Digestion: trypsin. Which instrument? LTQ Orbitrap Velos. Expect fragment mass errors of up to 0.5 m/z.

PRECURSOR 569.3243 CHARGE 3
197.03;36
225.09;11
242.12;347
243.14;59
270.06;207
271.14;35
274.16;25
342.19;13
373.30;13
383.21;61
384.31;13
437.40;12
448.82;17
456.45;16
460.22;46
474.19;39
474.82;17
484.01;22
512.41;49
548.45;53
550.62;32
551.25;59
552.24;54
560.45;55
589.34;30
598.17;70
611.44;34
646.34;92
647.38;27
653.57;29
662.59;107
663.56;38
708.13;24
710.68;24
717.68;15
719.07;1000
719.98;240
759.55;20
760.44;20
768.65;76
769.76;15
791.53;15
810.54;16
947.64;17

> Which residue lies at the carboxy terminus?
Arginine, written R.

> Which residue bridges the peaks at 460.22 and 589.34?
The spacing comes out at 129.12. That corresponds to glutamate (E), residue mass 129.04.

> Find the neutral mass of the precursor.
1704.951 Da; that is (m/z − 1.00728) times 3.

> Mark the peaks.
y2 +VR 274.16, y4 +SV 460.22, y5 +E 589.34, y6 +G 646.34, y10(2+) 548.45, y11(2+) +V 598.17, y12(2+) +E 662.59, y13(2+) +L 719.07, y14(2+) +V 768.65, b2 +[+57.0215]-LV 270.06, b3 +L 383.21, b4 +E 512.41, b5 +V 611.44, a2 242.12, b3 13C 384.31, y6 13C 647.38

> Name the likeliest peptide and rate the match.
{"[+57.0215]-LVLEVAQHLGESVVR": "85%"}

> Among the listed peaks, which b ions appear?
b2, b3, b4 and b5.

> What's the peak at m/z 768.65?
The signal at m/z 768.65 is annotated y14(2+): the last 14 residues (VLEVAQHLGESVVR), charge 2+.

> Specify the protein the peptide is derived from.
ATP synthase subunit beta (POPTR_008G126600, B9HJ80, Populus trichocarpa), residues 122 to 136; it is shared, with other genes numbering 4.

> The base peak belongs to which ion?
At m/z 719.07: y13(2+), corresponding to the last 13 residues (LEVAQHLGESVVR), charge 2+.